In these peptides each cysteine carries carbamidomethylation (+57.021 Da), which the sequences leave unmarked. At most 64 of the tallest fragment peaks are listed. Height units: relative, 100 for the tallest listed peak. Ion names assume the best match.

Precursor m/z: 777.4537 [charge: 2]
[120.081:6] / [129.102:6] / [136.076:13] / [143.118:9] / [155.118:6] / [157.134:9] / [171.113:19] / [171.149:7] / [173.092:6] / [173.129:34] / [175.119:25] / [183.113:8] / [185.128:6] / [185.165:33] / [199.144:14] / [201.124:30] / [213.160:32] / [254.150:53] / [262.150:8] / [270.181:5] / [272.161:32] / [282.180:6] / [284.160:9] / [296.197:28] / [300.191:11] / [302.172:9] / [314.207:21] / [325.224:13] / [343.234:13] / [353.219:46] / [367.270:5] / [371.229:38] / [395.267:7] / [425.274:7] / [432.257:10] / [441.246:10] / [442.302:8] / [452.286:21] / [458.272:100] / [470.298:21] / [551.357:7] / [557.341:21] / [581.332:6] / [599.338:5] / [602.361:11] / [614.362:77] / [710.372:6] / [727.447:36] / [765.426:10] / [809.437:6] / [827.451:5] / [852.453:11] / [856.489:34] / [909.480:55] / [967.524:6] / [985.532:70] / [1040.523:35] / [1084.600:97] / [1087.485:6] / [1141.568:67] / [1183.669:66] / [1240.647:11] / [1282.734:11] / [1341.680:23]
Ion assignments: 175.119 is y1, 262.150 is y2, 458.272 is y4, 557.341 is y5, 614.362 is y6, 727.447 is y7, 856.489 is y8, 985.532 is y9, 1084.600 is y10, 1183.669 is y11, 1282.734 is y12, 171.113 is b2, 272.161 is b3, 371.229 is b4, 470.298 is b5, 827.451 is b8, 441.246 is y4-NH3, 967.524 is y9-H2O, 254.150 is b3-H2O, 353.219 is b4-H2O, 452.286 is b5-H2O, 551.357 is b6-H2O, 809.437 is b8-H2O, 143.118 is a2, 343.234 is a4, 442.302 is a5, 171.149 is internal VV-CO, 173.092 is internal AT, 173.129 is internal TV-CO, 183.113 is internal TV-H2O, 199.144 is internal VV, 201.124 is internal TV, 270.181 is internal LGV, 282.180 is internal TVV-H2O, 284.160 is internal PVS, 296.197 is internal VPV, 300.191 is internal TVV
First choice: VATVVVEELGVPVSR (0.90)
Calculated monoisotopic mass: 1552.8825 Da; Error: +6.7 ppm; Cleavages seen: 12 of 14
Likely co-fragmented peptide: LVTVTMGSYGIGVTR/2 at m/z 777.42, with 213.160 is b2, 314.207 is b3, 432.257 is y4, 602.361 is y6, 765.426 is y7, 852.453 is y8, 909.480 is y9, 1040.523 is y10, 1141.568 is y11, 1341.680 is y13

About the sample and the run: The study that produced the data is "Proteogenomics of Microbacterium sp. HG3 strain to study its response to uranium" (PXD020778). The sample under study is from Microbacterium sp. Experimental condition: strain: HG3. Protease: trypsin. The mass spectrometer was Q Exactive HF.